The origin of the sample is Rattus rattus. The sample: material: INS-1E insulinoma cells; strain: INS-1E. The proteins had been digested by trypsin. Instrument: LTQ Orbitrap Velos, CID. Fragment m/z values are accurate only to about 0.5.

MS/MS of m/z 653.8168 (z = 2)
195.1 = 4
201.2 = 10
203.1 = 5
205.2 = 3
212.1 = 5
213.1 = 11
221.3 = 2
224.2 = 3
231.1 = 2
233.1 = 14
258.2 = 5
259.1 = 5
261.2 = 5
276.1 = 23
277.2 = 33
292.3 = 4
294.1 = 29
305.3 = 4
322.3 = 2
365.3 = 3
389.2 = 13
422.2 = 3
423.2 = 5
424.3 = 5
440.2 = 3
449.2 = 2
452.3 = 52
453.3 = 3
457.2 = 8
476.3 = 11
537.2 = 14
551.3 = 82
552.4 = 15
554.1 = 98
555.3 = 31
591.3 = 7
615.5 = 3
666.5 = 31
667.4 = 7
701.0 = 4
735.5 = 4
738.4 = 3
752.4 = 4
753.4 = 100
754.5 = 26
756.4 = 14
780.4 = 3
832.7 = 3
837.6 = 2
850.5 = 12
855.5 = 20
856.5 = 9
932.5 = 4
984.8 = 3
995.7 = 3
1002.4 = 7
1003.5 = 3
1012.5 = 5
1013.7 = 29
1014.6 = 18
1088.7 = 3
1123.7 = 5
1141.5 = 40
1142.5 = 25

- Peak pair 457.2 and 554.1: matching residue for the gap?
  That is a gap of 96.9, so it matches proline (P) (residue mass 97.1).

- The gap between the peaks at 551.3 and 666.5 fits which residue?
  The observed gap, 115.2, agrees with the residue mass of aspartate (D), 115.0.

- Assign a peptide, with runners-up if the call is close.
  [+304.2054]-FVDSPYQM[+15.9949] (confidence 0.99)

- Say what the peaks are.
  294.1	y2
457.2	y3
554.1	y4
756.4	y6
855.5	y7
452.3	b1
551.3	b2
666.5	b3
753.4	b4
850.5	b5
1013.7	b6
1141.5	b7
276.1	y2-18
277.2	y2-17
440.2	y3-17
537.2	y4-17
738.4	y6-18
735.5	b4-18
995.7	b6-18
1123.7	b7-18
424.3	a1
453.3	b1 M+1
552.4	b2 M+1
555.3	y4 M+1
667.4	b3 M+1
754.5	b4 M+1
856.5	y7 M+1
1014.6	b6 M+1
1142.5	b7 M+1

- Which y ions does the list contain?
  y2, y3, y4, y6 and y7.